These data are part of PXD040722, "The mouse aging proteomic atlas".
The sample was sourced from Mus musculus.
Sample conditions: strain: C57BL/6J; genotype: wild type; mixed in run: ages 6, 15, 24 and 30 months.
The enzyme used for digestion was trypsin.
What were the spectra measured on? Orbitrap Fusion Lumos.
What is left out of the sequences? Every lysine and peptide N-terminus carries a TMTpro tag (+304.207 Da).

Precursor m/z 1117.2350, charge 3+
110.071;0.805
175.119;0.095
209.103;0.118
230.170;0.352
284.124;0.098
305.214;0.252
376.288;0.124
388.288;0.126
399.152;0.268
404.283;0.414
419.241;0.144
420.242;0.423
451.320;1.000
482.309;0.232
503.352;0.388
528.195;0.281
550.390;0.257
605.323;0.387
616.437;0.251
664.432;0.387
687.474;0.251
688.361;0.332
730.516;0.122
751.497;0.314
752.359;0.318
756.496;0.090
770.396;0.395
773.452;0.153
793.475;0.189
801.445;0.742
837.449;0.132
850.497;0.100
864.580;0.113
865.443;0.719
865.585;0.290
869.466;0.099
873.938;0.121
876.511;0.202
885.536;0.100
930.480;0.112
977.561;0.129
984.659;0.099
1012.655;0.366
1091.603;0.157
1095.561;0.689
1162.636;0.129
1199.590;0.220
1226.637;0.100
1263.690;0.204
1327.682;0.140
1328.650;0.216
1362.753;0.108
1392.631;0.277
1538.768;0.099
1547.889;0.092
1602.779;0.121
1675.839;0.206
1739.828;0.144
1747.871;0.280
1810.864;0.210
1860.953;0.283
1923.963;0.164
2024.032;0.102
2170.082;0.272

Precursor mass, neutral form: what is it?
That works out to 3348.683 Da: (m/z − 1.00728) × 3.

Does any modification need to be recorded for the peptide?
Yes, it carries oxidation on M4 and oxidation on M21.

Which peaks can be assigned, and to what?
y1 +K = 451.320 | y2 +V = 550.390 | y3 +N = 664.432 | y4 +E = 793.475 | y8 = 1226.637 | y9 +T = 1327.682 | b1 +D = 420.242 | b3 +GQ = 605.323 | b4 +M(+15.99) = 752.359 | b5 +L = 865.443 | b10 = 1392.631 | b12 +PL = 1602.779 | b13 +H = 1739.828 | b14 +A = 1810.864 | b15 +L = 1923.963 | y5-CH4SO = 876.511 | y6-CH4SO = 977.561 | y7-CH4SO = 1091.603 | y8-CH4SO = 1162.636 | y9-CH4SO = 1263.690 | y10-CH4SO = 1362.753 | b4-CH4SO = 688.361 | b5-CH4SO = 801.445 | b9-CH4SO = 1199.590 | b12-CH4SO = 1538.768 | b13-CH4SO = 1675.839 | a5 = 837.449 | internal-PGE = 284.124 | internal-PGED = 399.152 | internal-PLHA = 419.241 | internal-PGEDE = 528.195 | H immonium = 110.071 | whole tag = 305.214

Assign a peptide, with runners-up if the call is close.
DGQM(+15.99)LPGEDEPLHALVTANTM(+15.99)ENVK (99%)

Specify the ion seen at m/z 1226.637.
At m/z 1226.637: y8, corresponding to the last 8 residues (ANTMENVK), charge 1+.

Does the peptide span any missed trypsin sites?
It has none.

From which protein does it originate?
Splicing factor 1 (Sf1, Q64213), residues 192 to 216.